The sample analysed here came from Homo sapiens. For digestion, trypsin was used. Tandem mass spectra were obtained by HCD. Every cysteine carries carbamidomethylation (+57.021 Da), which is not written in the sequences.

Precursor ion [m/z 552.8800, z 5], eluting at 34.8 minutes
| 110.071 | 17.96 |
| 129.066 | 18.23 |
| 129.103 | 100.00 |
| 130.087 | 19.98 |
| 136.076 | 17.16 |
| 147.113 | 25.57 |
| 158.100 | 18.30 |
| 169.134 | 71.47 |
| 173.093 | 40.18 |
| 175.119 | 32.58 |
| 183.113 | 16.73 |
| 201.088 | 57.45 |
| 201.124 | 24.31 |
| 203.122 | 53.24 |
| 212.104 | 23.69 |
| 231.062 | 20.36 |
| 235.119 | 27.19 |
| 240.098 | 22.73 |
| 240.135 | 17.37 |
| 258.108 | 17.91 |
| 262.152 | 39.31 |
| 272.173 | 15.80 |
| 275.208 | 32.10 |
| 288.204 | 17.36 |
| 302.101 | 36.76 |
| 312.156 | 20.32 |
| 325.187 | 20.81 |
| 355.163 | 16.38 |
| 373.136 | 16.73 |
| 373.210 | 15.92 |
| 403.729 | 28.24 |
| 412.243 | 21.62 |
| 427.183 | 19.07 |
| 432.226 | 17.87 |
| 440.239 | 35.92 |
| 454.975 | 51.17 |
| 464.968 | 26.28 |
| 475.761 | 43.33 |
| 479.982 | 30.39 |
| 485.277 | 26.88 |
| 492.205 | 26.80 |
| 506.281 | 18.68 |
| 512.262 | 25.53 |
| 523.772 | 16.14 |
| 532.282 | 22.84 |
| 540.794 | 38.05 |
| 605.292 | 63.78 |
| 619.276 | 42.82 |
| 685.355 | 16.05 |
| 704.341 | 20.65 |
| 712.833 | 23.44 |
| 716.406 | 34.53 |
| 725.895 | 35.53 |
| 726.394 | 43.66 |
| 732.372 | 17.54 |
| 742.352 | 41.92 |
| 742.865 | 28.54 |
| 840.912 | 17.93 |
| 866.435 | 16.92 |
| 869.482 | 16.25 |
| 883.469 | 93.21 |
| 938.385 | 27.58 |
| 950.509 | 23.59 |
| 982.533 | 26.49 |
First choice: KGKPNIGQEQPVDDAAEVPQREPEK via the M+1 peak
P(correct): 75%
Not ruled out: KGKPNIGQEQ[+0.9840]PVDDAAEVPQREPEK (10%)
Protein match: Protein OS-9 (OS9, Q13438) | Protein positions: 378-402 | Taxon: Homo sapiens
Fragment matches (top candidate): 129.103: y1-18, 130.087: y1-17, 147.113: y1, 373.210: y3, 403.729: b8-17(2+), 412.243: b8(2+), 532.282: b10-17(2+), 540.794: b10(2+), 742.352: y13(2+), 866.435: y7-17, 883.469: y7, 982.533: y8